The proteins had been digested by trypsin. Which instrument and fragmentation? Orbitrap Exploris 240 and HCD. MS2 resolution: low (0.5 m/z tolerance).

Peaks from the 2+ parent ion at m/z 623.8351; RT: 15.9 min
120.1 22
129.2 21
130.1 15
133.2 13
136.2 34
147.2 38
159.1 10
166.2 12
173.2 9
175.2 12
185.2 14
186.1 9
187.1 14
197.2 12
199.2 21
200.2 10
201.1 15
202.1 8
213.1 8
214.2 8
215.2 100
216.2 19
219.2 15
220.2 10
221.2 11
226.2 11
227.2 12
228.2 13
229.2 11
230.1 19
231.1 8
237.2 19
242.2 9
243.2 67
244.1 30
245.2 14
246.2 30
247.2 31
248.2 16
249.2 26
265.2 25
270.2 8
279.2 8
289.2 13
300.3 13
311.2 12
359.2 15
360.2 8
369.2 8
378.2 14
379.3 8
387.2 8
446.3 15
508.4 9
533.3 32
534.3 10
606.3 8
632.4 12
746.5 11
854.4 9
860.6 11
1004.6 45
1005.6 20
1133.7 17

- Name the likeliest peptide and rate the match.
  IEGSNNVSSIVK
Probability: 0.99
Other candidates: nothing close

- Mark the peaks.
  215.2 -> a2; 243.2 -> b2; 1004.6 -> y10; 147.2 -> y1; 533.3 -> y5; 246.2 -> y2; 129.2 -> y1-H2O; 1005.6 -> y10 isotope; 1133.7 -> y11; 446.3 -> y4; 359.2 -> a4 or y3; 228.2 -> y2-H2O; 300.3 -> b3; 632.4 -> y6; 746.5 -> y7; 860.6 -> y8; 534.3 -> y5 isotope; 387.2 -> b4; 369.2 -> b4-H2O

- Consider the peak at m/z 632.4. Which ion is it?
  m/z 632.4 is labelled y6, which refers to the last 6 residues (VSSIVK), charge 1+.